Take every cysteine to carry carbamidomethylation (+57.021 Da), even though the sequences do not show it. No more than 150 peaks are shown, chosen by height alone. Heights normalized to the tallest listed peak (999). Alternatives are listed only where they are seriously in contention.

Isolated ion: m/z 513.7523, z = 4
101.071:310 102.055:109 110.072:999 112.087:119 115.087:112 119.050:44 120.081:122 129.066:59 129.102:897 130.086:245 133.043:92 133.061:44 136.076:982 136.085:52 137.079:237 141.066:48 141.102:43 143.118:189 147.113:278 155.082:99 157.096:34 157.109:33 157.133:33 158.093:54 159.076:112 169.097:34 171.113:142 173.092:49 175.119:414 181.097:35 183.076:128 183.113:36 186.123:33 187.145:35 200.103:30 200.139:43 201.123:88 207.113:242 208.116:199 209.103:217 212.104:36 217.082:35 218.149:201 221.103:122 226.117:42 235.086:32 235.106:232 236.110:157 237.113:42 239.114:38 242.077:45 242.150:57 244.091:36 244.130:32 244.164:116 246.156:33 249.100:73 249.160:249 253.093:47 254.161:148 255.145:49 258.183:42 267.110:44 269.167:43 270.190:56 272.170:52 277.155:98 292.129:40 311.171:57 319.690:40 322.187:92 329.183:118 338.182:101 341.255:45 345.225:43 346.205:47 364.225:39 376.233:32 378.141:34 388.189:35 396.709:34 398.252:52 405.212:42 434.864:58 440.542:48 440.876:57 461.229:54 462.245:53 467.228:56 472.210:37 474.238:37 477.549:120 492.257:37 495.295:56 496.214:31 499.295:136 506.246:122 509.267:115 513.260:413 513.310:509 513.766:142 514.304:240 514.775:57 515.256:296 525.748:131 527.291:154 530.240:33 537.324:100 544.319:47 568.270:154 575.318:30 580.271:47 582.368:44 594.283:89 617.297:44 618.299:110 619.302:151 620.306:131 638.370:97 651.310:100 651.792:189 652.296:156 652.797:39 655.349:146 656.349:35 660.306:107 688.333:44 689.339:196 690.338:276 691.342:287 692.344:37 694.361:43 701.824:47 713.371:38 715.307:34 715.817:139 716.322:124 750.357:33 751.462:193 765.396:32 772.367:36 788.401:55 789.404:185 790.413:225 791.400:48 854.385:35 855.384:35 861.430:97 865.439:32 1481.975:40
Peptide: RLQEQHEEHDQLYQAK (prob. 99%)
Modified residues: none; Precursor error: -1.0 ppm; Explained intensity: 39%; Cleavages seen: 14 of 15; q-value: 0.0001; Organism: Neurospora crassa; Order taken from the database: R1-L2
What each peak is: 147.11 y1 | 218.15 y2 | 346.21 y3 | 509.27 y4 | 865.44 y7 | 270.19 b2 | 398.25 b3 | 527.29 b4 | 655.35 b5 | 396.71 b6++ | 461.23 b7++ | 525.75 b8++ | 594.28 b9++ | 651.79 b10++ | 434.86 b10+++ | 715.82 b11++ | 477.55 b11+++ | 772.37 b12++ | 129.10 y1-H2O | 130.09 y1-NH3 | 200.14 y2-H2O | 201.12 y2-NH3 | 329.18 y3-NH3 | 255.15 b4-H2O++ | 388.19 b6-NH3++ | 499.30 a4 | 405.21 internal QLY | 101.07 imm(Q) | 102.06 imm(E) | 110.07 imm(H) | 112.09 imm(R-NH3) | 136.08 imm(Y) | 137.08 imm(Y) iso1 | 652.30 b10++ iso1 | 652.80 b10++ iso2 | 656.35 b5 iso1 | 716.32 b11++ iso1

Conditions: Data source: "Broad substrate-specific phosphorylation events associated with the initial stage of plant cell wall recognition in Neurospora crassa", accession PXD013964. Organism: Neurospora crassa. The peptides result from digestion with trypsin. The data come from Q Exactive.